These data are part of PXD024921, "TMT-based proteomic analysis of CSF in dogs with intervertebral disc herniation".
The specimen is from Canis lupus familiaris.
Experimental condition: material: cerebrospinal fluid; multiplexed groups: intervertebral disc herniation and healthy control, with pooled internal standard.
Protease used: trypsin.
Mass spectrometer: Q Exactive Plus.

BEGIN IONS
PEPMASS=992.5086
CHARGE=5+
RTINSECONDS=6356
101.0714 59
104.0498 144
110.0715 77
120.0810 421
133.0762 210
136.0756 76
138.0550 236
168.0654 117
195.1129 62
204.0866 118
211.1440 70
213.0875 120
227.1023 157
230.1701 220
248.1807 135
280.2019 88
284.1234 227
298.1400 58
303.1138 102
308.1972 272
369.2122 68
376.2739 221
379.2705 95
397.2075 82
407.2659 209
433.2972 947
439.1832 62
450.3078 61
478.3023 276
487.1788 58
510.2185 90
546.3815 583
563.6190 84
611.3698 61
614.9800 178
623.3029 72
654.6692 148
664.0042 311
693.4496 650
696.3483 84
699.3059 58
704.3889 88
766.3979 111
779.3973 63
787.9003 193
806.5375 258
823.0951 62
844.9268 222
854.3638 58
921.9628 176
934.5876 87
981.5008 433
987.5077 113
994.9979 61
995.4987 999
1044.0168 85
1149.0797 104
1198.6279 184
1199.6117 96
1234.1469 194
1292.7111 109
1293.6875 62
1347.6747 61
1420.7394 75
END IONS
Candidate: [+229.1629]-EC[+57.0215]FLAHK[+229.1629]DDNPGFPPLVAPEPDALC[+57.0215]AAFQDNEQLFLGK[+229.1629]
Certainty: 0.90
PTMs: a TMT 6/10/11-plex tag on the N-terminus, carbamidomethylation on C2, a TMT 6/10/11-plex tag on K7, carbamidomethylation on C25 and a TMT 6/10/11-plex tag on K38
Formula: C216[13C]12H344N51[15N]3O65S2
Calculated mass: 4957.5028 Da
Precursor mass error: +0.8 ppm
Share of listed intensity explained: 78%
Cleavages seen: 18 of 37
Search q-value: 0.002
Source protein: Albumin (ALB, P49822)
Residues: 124-161
Organism: Canis lupus
Observed mass: 4957.507 Da
Cleavage: one end was not made by the enzyme
Order not shown by the fragments: E1-L4, A5-H6, K7-D9, P11-G12, P15-L16, P19-F28, D30-E32
What each peak is: 376.27 is y1 +K[+229.1629]; 433.30 is y2 +G; 546.38 is y3 +L; 693.45 is y4 +F; 806.54 is y5 +L; 934.59 is y6 +Q; 1292.71 is y9 +DNE; 1420.74 is y10 +Q; 779.40 is b4; 987.51 is b6 +AH; 787.90 is b9++ +K[+229.1629]DD; 844.93 is b10++ +N; 563.62 is b10+++; 921.96 is b12++ +PG; 614.98 is b12+++; 995.50 is b13++ +F; 664.00 is b13+++; 1044.02 is b14++ +P; 696.35 is b14+++; 1149.08 is b16++ +PL; 766.40 is b16+++; 1198.63 is b17++ +V; 1234.15 is b18++ +A; 823.10 is b18+++; 195.11 is PP internal; 211.14 is PL internal; 213.09 is PD internal; 227.10 is PE internal; 284.12 is PDA internal; 298.14 is APE internal; 303.11 is C[+57.0215]AA internal; 308.20 is PPL internal; 397.21 is VAPE internal; 407.27 is PPLV internal; 439.18 is PEPD internal; 478.30 is PPLVA internal; 487.18 is QDNE internal; 510.22 is PEPDA internal; 623.30 is PEPDAL internal; 101.07 is imm. Q; 110.07 is imm. H; 120.08 is imm. F; 230.17 is whole tag